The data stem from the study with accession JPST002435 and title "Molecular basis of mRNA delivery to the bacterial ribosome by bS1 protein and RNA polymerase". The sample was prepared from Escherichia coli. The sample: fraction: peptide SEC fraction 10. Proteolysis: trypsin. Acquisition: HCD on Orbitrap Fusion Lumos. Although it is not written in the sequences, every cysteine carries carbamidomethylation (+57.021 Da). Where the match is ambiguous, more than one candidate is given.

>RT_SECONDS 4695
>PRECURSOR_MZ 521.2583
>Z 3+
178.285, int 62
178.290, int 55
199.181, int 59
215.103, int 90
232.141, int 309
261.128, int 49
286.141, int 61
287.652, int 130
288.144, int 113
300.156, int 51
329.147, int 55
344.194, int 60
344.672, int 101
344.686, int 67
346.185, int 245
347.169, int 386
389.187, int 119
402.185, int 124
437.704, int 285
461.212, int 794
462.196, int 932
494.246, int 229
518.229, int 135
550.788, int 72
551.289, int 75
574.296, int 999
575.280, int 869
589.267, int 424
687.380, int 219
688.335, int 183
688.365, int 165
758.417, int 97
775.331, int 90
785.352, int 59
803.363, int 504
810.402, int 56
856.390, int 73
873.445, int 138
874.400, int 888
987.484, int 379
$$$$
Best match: M(+15.99)LQEAVDALLDN(+0.98)GR - low; alternatively M(+15.99)LQEAVDALLDNGR picked at isotope +1 - low
The 1 Da shift has two readings: isotope or deamidation.
Organism: Escherichia coli
Annotation, assuming the first: internal-VD (215.103) | y2 (232.141) | b2 (261.128) | internal-AVD (286.141) | y5++ (288.144) | internal-EAV (300.156) | internal-QEA (329.147) | y6++ (344.686) | y3 (347.169) | b3 (389.187) | y4 (462.196) | b4 (518.229) | y5 (575.280) | b5 (589.267) | b6 (688.335) | y6 (688.365) | b7-H2O (785.352) | b7 (803.363) | b8-CH4SO (810.402) | b8-H2O (856.390) | b8 (874.400) | b9 (987.484)